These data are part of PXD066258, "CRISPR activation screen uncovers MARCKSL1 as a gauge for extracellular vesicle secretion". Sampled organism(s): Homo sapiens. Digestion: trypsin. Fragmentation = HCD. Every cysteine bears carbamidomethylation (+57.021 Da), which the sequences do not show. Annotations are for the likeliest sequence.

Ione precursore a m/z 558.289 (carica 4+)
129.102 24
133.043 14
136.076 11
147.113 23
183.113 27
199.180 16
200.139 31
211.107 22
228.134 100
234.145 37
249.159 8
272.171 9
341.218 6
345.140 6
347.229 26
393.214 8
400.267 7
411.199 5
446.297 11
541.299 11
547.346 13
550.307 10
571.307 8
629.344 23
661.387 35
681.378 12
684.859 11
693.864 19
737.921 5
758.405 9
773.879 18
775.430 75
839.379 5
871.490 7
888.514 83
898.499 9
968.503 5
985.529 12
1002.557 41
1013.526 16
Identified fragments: 272.171 (y2 +PR) | 400.267 (y3 +K) | 550.307 (y9^2+) | 629.344 (y11^2+ +GT) | 693.864 (y12^2+ +E) | 773.879 (y13^2+ +C) | 571.307 (b5) | 541.299 (y9-18^2+) | 684.859 (y12-18^2+) | 199.180 (a2) | 133.043 (imm. C(cam))
Plausible peptides:
1. ILTENLCEGTEDLDKVKPR [strong, 90%]
Chemical formula: C94H160N26O34S
Explained intensity: 18%
From protein: Intermembrane lipid transfer protein VPS13C (VPS13C, Q709C8)
Protein positions: 1366-1384
Order not shown by the fragments: I1-N5, G9-T10, E11-V16, P18-R19